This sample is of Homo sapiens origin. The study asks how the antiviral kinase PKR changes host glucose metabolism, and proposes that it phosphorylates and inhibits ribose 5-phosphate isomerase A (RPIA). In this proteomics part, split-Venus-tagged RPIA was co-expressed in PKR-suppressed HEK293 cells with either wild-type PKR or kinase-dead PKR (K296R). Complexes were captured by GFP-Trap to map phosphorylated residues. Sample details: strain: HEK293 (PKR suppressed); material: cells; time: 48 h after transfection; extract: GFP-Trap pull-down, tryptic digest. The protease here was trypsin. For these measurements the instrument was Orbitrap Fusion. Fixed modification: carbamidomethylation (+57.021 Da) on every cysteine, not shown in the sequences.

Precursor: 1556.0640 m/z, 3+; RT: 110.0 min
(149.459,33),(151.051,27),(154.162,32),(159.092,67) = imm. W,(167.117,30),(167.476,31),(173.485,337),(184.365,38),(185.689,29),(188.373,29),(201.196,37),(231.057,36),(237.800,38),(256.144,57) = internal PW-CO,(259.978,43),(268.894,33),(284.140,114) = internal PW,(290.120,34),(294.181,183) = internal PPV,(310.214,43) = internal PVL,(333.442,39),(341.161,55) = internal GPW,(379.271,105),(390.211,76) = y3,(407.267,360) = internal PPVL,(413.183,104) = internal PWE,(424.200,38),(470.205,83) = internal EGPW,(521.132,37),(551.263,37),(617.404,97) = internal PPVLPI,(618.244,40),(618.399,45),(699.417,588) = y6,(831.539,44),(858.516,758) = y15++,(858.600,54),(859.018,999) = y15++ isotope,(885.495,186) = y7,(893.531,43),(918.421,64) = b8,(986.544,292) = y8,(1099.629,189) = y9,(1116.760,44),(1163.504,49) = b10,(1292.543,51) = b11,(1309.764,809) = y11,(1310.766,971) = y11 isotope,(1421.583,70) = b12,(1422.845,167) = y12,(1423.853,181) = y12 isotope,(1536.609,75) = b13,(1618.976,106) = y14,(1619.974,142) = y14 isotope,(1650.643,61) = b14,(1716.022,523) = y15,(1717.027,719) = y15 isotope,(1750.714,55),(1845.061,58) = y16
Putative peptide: STETVERDNMEEDNVEESEEEGPWEPPVLPILTWPVLQSR
Est. probability: 0.90
Mods: none
Calculated mass: 4665.1705 Da
Error: -0.1 ppm
Matched intensity: 86%
Bond coverage: 16 of 39
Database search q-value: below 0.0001
Protein match: Protein deacetylase HDAC6 (HDAC6, Q9UBN7)
Taxon: Homo sapiens